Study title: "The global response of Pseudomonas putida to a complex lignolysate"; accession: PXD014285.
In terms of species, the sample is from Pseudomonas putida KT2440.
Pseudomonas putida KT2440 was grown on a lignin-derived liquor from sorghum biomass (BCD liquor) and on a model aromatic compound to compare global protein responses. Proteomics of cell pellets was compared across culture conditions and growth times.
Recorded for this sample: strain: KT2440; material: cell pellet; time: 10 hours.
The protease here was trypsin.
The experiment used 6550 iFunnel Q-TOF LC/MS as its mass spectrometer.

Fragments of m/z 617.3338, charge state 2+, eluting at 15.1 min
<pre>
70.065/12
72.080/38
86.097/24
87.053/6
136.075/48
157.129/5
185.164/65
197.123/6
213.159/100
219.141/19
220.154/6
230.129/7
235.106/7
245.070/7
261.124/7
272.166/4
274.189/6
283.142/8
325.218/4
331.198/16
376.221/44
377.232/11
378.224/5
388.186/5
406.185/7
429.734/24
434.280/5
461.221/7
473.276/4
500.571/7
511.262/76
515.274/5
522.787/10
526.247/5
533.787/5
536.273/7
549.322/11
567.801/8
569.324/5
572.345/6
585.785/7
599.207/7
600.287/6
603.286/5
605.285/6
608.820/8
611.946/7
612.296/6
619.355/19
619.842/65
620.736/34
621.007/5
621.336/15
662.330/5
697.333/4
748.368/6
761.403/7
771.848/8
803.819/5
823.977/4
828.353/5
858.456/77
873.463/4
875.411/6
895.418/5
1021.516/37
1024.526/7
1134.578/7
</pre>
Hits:
* VLYPVSEAIDK: near certain, 99%
Modifications: none | Chemical formula: C57H92N12O18 | Theoretical neutral mass: 1232.6653 Da | Cleavages seen: 5 of 10 | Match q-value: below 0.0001 | Measured neutral mass: 1232.653 Da
What each peak is: 662.330 is y6 | 761.403 is y7 | 858.456 is y8 | 429.734 is y8^2 | 1021.516 is y9 | 511.262 is y9^2 | 567.801 is y10^2 | 213.159 is b2 | 376.221 is b3 | 473.276 is b4 | 572.345 is b5 | 185.164 is a2 | 608.820 is parent-17^2 | 261.124 is int(YP) | 70.065 is immonium P | 72.080 is immonium V | 86.097 is immonium L/I | 136.075 is immonium Y